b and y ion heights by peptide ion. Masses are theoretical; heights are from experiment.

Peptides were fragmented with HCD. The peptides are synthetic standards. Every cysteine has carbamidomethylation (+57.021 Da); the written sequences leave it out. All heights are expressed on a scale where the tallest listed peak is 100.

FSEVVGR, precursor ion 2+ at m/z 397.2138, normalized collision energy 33
* 175.119 -> 51 <y1>
* 232.140 -> 20 <y2>
* 235.108 -> 18 <b2>
* 331.209 -> 43 <y3>
* 430.277 -> 51 <y4>
* 559.320 -> 77 <y5>
* 646.352 -> 100 <y6>

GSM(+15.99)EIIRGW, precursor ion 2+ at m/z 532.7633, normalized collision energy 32
* 145.061 -> 5 <b2>
* 205.097 -> 21 <y1>
* 262.119 -> 9 <y2>
* 292.096 -> 10 <b3>
* 418.220 -> 44 <y3>
* 421.139 -> 17 <b4>
* 460.737 -> 10 <y7^2>
* 531.304 -> 100 <y4>
* 534.223 -> 5 <b5>
* 644.388 -> 73 <y5>
* 773.430 -> 99 <y6>
* 803.408 -> 4 <b7>
* 860.429 -> 5 <b8>
* 920.466 -> 9 <y7>

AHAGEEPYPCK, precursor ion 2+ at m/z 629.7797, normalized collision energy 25
* 147.113 -> 5 <y1>
* 209.103 -> 100 <b2>
* 280.140 -> 37 <b3>
* 307.143 -> 5 <y2>
* 337.162 -> 4 <b4>
* 404.196 -> 52 <y3>
* 466.204 -> 8 <b5>
* 567.260 -> 4 <y4>
* 594.261 -> 42 <y10^2>
* 595.247 -> 24 <b6>
* 664.312 -> 26 <y5>
* 692.300 -> 2 <b7>
* 793.355 -> 8 <y6>
* 855.363 -> 30 <b8>
* 922.398 -> 3 <y7>
* 952.416 -> 2 <b9>
* 979.419 -> 35 <y8>
* 1050.456 -> 91 <y9>
* 1112.447 -> 5 <b10>

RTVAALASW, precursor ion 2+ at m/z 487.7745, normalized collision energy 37
* 205.097 -> 100 <y1>
* 258.156 -> 2 <b2>
* 292.129 -> 66 <y2>
* 357.224 -> 3 <b3>
* 428.262 -> 12 <b4>
* 499.299 -> 69 <b5>
* 612.383 -> 70 <b6>
* 683.420 -> 45 <b7>
* 770.452 -> 20 <b8>

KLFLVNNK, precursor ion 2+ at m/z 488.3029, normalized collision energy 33
* 147.113 -> 21 <y1>
* 242.186 -> 16 <b2>
* 261.156 -> 81 <y2>
* 375.199 -> 65 <y3>
* 389.255 -> 9 <b3>
* 474.267 -> 58 <y4>
* 502.339 -> 12 <b4>
* 587.351 -> 40 <y5>
* 601.407 -> 9 <b5>
* 715.450 -> 5 <b6>
* 734.420 -> 100 <y6>
* 847.504 -> 44 <y7>

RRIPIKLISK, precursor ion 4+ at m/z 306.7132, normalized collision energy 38
* 147.113 -> 53 <y1>
* 157.108 -> 46 <b2^2>
* 213.650 -> 10 <b3^2>
* 234.145 -> 100 <y2>
* 262.177 -> 24 <b4^2>
* 293.208 -> 6 <b7^3>
* 313.210 -> 15 <b2>
* 318.719 -> 10 <b5^2>
* 347.229 -> 14 <y3>
* 382.766 -> 34 <b6^2>
* 426.294 -> 3 <b3>
* 460.313 -> 4 <y4>
* 523.346 -> 8 <b4>
* 636.430 -> 9 <b5>

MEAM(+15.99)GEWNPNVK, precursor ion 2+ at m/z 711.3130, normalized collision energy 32
* 147.113 -> 18 <y1>
* 246.181 -> 12 <y2>
* 261.090 -> 57 <b2>
* 332.127 -> 45 <b3>
* 360.224 -> 7 <y3>
* 457.277 -> 100 <y4>
* 479.163 -> 8 <b4>
* 536.184 -> 2 <b5>
* 545.753 -> 5 <y9^2>
* 571.320 -> 25 <y5>
* 581.271 -> 4 <y10^2>
* 665.227 -> 4 <b6>
* 757.399 -> 36 <y6>
* 851.306 -> 2 <b7>
* 886.442 -> 10 <y7>
* 943.463 -> 68 <y8>
* 965.349 -> 4 <b8>
* 1090.499 -> 13 <y9>
* 1161.536 -> 17 <y10>
* 1290.578 -> 3 <y11>

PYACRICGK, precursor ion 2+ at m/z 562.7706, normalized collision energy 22
* 147.113 -> 18 <y1>
* 204.134 -> 25 <y2>
* 261.123 -> 52 <b2>
* 332.160 -> 15 <b3>
* 364.165 -> 23 <y3>
* 432.713 -> 27 <y7^2>
* 461.207 -> 14 <b7^2>
* 477.249 -> 7 <y4>
* 489.718 -> 12 <b8^2>
* 492.191 -> 6 <b4>
* 514.244 -> 65 <y8^2>
* 633.350 -> 6 <y5>
* 648.292 -> 8 <b5>
* 761.376 -> 17 <b6>
* 793.381 -> 21 <y6>
* 864.418 -> 100 <y7>
* 921.407 -> 16 <b7>
* 978.428 -> 14 <b8>
* 1027.481 -> 23 <y8>